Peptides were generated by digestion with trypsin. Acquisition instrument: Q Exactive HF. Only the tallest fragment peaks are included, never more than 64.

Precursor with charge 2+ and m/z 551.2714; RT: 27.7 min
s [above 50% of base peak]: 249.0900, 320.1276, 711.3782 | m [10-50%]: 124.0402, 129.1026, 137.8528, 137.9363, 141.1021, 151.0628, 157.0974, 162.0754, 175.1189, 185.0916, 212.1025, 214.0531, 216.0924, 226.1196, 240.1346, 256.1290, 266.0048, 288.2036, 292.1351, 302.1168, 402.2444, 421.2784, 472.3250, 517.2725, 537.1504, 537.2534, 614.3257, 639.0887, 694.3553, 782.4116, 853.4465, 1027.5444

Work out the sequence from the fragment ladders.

Precursor record: m/z 551.2714 | charge 2+ | neutral mass 1100.528 Da.

y ions in order from the C-terminus, measured from water plus a proton (19.018):
y1 175.1189: +156.1011 = R
y2 288.2036: +113.0847 = L/I
y3 402.2444: +114.0408 = N
y4 517.2725: +115.0281 = D
y5 614.3257: +97.0532 = P
y6 711.3782: +97.0525 = P
y7 782.4116: +71.0334 = A
y8 853.4465: +71.0349 = A
The gap from the last y ion to the whole peptide (MH+) is 248.09, which corresponds to a gap that may be M(+15.99) + T (this step gives no order)

b series (read from the N-terminus; start 1.007, a proton):
b2 249.0900: +248.0827 = a gap that may be M(+15.99) + T (this step gives no order)
b3 320.1276: +71.0376 = A

From these steps alone: {248.0827}AAPPDNLR. Any L could be I.

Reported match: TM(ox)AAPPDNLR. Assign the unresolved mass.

TM(ox) accounts for the 248.0827 gap (calc. 248.083).
The peptide's calculated mass is 1100.528 Da.

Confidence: very high
Peaks accounted for:
mz,ion
711.3782,y6
249.0900,b2
320.1276,b3
175.1189,y1
853.4465,y8
402.2444,y3
256.1290,b3-CH4SO
782.4116,y7
185.0916,b2-CH4SO
614.3257,y5
694.3553,y6-NH3
302.1168,b3-H2O
288.2036,y2
240.1346,AAP internal
517.2725,y4
292.1351,a3